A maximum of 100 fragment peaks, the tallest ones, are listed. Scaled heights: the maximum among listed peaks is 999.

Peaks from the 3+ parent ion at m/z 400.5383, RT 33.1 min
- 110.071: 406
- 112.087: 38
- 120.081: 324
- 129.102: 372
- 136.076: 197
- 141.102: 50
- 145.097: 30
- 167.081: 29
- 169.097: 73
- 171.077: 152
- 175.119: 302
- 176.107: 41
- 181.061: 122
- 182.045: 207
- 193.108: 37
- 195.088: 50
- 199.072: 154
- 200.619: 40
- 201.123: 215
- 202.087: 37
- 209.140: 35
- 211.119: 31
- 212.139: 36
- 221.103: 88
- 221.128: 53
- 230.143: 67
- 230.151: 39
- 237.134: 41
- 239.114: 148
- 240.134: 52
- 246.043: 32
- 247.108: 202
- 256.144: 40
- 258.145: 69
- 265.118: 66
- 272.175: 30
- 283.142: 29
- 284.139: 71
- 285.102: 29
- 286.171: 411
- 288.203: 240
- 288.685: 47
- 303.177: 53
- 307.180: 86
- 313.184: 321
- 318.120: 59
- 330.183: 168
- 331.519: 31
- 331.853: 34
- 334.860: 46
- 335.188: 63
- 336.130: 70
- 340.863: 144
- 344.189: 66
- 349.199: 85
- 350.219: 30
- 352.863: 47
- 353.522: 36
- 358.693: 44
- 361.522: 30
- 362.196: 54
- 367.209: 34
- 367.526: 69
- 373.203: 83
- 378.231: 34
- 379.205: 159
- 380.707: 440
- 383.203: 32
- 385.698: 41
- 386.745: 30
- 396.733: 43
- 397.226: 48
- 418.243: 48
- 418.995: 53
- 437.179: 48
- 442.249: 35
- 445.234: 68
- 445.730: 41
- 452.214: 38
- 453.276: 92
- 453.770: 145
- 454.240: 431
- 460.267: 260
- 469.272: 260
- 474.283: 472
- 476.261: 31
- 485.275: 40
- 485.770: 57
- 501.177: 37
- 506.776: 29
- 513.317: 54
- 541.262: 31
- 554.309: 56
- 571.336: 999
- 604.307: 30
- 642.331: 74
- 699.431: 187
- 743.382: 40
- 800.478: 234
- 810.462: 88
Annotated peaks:
y1 175.12
y2 288.20
y3 474.28
y4 571.34
y4 2+ 286.17
y5 699.43
y5 2+ 350.22
y6 800.48
y7 2+ 469.27
y7 3+ 313.18
y8 3+ 362.20
b4 501.18
y4-NH3 554.31
y7-H2O 2+ 460.27
b2-CH4SO 199.07
b3-CH4SO 336.13
b4-CH4SO 437.18
parent-CH4SO 3+ 379.21
int HTK-H2O 349.20
int HTK 367.21
int PWI 397.23
imm(H) 110.07
imm(R-NH3) 112.09
Assignment: DM(+15.99)HTKPWIR
Confidence in the match: 99%
PTMs: oxidation on M2
Monoisotopic mass: 1198.5917 Da
Precursor mass error: +1.1 ppm
Share of listed intensity explained: 44%
Protein: S-methylmethionine--homocysteine S-methyltransferase BHMT2 (BHMT2, Q9H2M3)
Location: 327-335
Protein's organism: Homo sapiens
Stretches of unproven order: none

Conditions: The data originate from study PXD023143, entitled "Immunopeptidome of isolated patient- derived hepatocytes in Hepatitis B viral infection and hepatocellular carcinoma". The sample was prepared from Homo sapiens. Sample details: extract: HLA-I bound peptides (immunoprecipitation). Data were acquired on peptides that had not been treated with a protease. Fragment spectra were generated by HCD and measured on Orbitrap Fusion Lumos.